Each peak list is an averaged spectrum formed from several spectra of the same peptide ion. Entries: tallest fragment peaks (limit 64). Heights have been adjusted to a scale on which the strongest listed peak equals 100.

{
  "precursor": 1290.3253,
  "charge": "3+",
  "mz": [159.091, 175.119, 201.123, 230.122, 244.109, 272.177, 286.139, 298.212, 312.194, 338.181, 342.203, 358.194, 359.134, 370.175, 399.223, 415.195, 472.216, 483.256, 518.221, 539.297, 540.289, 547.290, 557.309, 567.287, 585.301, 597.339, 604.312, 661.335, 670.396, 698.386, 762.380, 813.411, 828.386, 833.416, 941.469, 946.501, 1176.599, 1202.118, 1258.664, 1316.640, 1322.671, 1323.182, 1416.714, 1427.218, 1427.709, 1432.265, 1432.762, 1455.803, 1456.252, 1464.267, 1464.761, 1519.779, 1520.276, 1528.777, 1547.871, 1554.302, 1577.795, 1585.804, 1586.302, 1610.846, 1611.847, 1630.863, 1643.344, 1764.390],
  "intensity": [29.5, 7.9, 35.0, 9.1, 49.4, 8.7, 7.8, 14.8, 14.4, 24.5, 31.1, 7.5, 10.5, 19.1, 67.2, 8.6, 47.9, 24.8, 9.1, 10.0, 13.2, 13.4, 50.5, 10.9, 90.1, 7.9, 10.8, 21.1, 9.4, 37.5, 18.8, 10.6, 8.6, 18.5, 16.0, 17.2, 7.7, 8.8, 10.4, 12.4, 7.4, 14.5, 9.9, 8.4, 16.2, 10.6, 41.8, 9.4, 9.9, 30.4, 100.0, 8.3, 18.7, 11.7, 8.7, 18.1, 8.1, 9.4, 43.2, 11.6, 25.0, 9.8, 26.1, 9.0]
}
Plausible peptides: {"DLIGWIDQPSVELSN[Deamidated]ALMHHPDINLILATGGPGM[Oxidation]VK": "80%", "DLIGWIDQPSVELSNALMHHPDIN[Deamidated]LILATGGPGM[Oxidation]VK": "10%"}
Protein: Bifunctional aldehyde-alcohol dehydrogenase AdhE (adhE, P0A9Q7)
Protein positions: 165-200
Species: Escherichia coli
Labelled peaks for the first candidate:
- 1464.761: y28++
- 585.301: b5+
- 399.223: b4+
- 557.309: a5+
- 244.109: internal GW
- 472.216: internal GWID
- 1586.302: y30++
- 1432.762: y28-CH4SO++
- 698.386: b6+
- 201.123: a2+
- 342.203: b3+
- 159.091: immonium W
- 1611.847: y16+
- 661.335: y7+
- 762.380: y8+
- 1520.276: y29-NH3++
- 833.416: y9+
- 1554.302: b28++
- 946.501: y10+
- 941.469: b8+
- 298.212: internal ILA
- 1323.182: y25++
- 547.290: y5+
- 1528.777: y29++
- 567.287: b5-H2O+
- 604.312: y6+
- 813.411: b7+
- 359.134: internal GPGM[Oxidation]
- 1258.664: y24++
- 1456.252: y28-NH3++
- 670.396: a6+
- 1764.390: y33++
- 1202.118: y23++
- 1547.871: y16-CH4SO+
- 415.195: internal WID
- 1519.779: y29-H2O++
- 1577.795: y30-NH3++
- 597.339: y7-CH4SO+
- 1176.599: y33+++

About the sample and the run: In terms of species, the sample is from Escherichia coli. The data were collected using HCD fragmentation.